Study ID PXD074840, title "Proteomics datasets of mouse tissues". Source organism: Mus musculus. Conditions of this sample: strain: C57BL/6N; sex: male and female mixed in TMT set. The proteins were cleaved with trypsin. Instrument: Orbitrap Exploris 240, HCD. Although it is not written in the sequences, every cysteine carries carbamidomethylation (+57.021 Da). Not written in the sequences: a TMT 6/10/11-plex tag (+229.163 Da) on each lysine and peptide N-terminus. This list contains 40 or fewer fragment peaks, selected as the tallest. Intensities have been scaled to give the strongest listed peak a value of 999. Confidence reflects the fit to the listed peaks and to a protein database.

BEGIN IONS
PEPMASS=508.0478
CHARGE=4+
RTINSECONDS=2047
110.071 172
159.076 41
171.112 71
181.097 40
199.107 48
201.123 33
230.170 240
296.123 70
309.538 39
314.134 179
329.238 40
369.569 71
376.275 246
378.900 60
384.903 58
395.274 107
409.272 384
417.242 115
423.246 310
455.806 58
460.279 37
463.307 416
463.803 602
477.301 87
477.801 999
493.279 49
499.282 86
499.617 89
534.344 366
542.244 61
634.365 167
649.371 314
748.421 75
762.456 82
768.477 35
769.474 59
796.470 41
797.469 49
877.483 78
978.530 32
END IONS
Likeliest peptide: VMKHPTDLDASK
Confidence: firm
PTMs: only the fixed ones | Chemical formula: C81[13C]12H156N19[15N]3O25S | Theoretical neutral mass: 2028.1646 Da | Mass error: -1.2 ppm | Intensity explained: 77% | Cleavages seen: 11 of 11 | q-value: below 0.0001 | From protein: Creatine kinase S-type, mitochondrial (Ckmt2, Q6P8J7) | Location: 138-149 | Neutral mass: 2028.162 Da | Order not shown by the fragments: none
Peak assignments:
m/z 376.28: y1+
m/z 463.31: y2+
m/z 534.34: y3+
m/z 649.37: y4+
m/z 762.46: y5+
m/z 877.48: y6+
m/z 978.53: y7+
m/z 329.24: b1+
m/z 460.28: b2+
m/z 409.27: b3++
m/z 477.80: b4++
m/z 384.90: b6+++
m/z 634.37: b7++
m/z 423.25: b7+++
m/z 748.42: b9++
m/z 499.28: b9+++
m/z 159.08: int. AS
m/z 171.11: int. PT-CO
m/z 181.10: int. PT-H2O
m/z 199.11: int. PT
m/z 296.12: int. PTD-H2O
m/z 314.13: int. PTD
m/z 542.24: int. PTDLD
m/z 110.07: immonium H
m/z 230.17: whole tag
m/z 499.62: b9+++ M+1